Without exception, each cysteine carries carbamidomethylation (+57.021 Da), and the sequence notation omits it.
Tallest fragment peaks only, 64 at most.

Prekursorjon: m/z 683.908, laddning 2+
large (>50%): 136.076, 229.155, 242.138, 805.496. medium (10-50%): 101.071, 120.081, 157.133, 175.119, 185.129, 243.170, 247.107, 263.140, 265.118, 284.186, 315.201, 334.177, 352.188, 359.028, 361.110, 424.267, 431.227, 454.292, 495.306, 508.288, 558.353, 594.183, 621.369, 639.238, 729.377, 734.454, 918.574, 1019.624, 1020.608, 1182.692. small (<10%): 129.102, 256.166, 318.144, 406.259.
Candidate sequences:
1. LAYTLALLAVYR	99%
Modifications: none
Molecular formula: C66H107N15O16
Calculated monoisotopic mass: 1365.8020 Da
Share of listed intensity explained: 49%
Cleavages seen: 8 of 11
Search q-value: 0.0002
Protein: Protein translocase subunit SecY (secY, Q1D755)
Protein positions: 19-30
Species: Myxococcus xanthus
Neutral mass: 1365.801 Da
Residues the ladder does not order: L1-A2, A9-Y11
Interpreted peaks: {"Imm-Y": 136.076, "y7": 805.496, "y8": 918.574, "y1": 175.119, "y5": 621.369, "y6": 734.454, "int VY": 263.140, "a2": 157.133, "y9": 1019.624, "b2": 185.129, "int YT-H2O": 247.107, "y4": 508.288, "y10": 1182.692, "int AVY": 334.177, "int YT": 265.118, "b4-H2O": 431.227}

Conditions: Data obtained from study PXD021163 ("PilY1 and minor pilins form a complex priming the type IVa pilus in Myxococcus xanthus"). The sample derives from Myxococcus xanthus DK 1622. The protease used was trypsin. Source instrument: Q Exactive.